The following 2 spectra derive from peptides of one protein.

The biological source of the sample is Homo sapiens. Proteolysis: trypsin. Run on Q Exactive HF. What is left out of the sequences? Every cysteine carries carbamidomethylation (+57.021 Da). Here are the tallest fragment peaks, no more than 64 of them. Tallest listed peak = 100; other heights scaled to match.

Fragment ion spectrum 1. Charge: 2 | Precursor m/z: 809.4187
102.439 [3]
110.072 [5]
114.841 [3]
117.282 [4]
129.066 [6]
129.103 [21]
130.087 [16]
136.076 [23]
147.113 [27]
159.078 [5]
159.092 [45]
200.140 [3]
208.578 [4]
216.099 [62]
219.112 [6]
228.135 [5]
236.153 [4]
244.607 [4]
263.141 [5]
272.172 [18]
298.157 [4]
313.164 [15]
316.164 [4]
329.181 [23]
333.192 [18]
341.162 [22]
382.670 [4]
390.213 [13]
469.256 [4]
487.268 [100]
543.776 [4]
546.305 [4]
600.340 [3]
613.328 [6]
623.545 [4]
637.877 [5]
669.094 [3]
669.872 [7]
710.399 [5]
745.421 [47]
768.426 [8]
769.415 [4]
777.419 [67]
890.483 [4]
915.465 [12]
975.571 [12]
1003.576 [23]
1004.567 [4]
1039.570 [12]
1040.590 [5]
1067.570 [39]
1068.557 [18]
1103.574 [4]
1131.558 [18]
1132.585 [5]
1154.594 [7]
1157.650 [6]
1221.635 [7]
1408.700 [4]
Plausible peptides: {"TNLAM(+15.99)M(+15.99)RPALPGWK": 0.99}
Identified fragments: 147.113 y1, 333.192 y2, 390.213 y3, 487.268 y4, 600.340 y5, 768.426 y7, 216.099 b2, 329.181 b3, 1131.558 b10, 129.103 y1-H2O, 130.087 y1-NH3, 316.164 y2-NH3, 469.256 y4-H2O, 1067.570 b10-CH4SO, 1221.635 b12-CH4SO, 1103.574 a10, 777.419 precursor-CH4SO 2+, 200.140 NL-CO internal, 228.135 NL internal, 341.162 PGW internal, 159.092 imm(W)

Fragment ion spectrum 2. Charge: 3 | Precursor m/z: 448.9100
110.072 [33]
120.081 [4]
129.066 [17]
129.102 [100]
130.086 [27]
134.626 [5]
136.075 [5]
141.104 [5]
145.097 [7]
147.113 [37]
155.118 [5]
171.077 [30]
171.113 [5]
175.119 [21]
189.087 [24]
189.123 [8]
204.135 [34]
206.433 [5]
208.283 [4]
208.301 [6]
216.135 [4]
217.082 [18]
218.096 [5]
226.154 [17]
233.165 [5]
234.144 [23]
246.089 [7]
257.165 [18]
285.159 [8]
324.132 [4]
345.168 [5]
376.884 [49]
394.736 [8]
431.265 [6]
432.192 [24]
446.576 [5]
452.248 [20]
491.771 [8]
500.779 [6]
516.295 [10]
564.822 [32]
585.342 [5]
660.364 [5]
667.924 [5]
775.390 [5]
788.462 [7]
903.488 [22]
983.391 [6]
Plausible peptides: {"TDPKDVARVESK": 0.99}
Identified fragments: 147.113 y1, 234.144 y2, 788.462 y7, 394.736 y7 2+, 903.488 y8, 452.248 y8 2+, 516.295 y9 2+, 564.822 y10 2+, 376.884 y10 3+, 217.082 b2, 491.771 b9 2+, 129.102 y1-H2O, 130.086 y1-NH3, 216.135 y2-H2O, 189.087 a2

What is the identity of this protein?
Phosphoenolpyruvate carboxykinase [GTP], mitochondrial (PCK2, Q16822).

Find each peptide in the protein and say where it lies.
TDPKDVARVESK (97-108), TNLAMMRPALPGWK (309-322).

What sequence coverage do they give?
A total of 26 of 640 residues (4%).